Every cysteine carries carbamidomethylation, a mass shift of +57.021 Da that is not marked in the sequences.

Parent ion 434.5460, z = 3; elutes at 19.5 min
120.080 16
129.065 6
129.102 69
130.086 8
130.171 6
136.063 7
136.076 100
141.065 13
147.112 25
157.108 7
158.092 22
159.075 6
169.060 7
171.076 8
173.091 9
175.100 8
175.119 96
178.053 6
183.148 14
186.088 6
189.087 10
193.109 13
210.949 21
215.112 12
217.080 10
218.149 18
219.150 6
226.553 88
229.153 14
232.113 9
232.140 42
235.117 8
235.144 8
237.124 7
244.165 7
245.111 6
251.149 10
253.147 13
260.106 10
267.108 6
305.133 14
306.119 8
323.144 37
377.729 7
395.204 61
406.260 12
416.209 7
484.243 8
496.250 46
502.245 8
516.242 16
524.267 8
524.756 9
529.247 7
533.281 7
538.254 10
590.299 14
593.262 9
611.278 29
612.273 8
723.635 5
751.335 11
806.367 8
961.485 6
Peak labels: 136.076 immonium Y; 141.065 internal GT-H2O; 157.108 y1-H2O; 158.092 a2; 159.075 internal GT; 169.060 b2-NH3; 175.119 y1; 186.088 b2; 189.087 internal TD-CO; 215.112 y2-NH3; 217.080 internal TD; 232.140 y2; 235.117 internal HP; 305.133 b3-H2O; 306.119 b3-NH3; 323.144 b3; 395.204 y3; 484.243 internal PLGTD; 496.250 y4; 533.281 b5; 590.299 b6; 593.262 y5-H2O; 611.278 y5; 751.335 y7-H2O; 806.367 b8
Candidate: ANHPLGTDTYGR
Estimated confidence: confident
Modified residues: none
Calculated mass: 1300.6160 Da
Bond coverage: 9 of 11
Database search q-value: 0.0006
Protein's organism: Fervidobacterium pennivorans
Observed mass: 1300.616 Da
Residues the ladder does not order: A1-N2, P4-L5

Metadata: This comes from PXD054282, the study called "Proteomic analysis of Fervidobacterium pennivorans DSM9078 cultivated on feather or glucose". Sample: Fervidobacterium pennivorans DSM 9078. Conditions of this sample: strain: DSM 9078; genome: CP003260. Proteins were cut into peptides with trypsin. Measurements were performed with Orbitrap Exploris 480 as the instrument.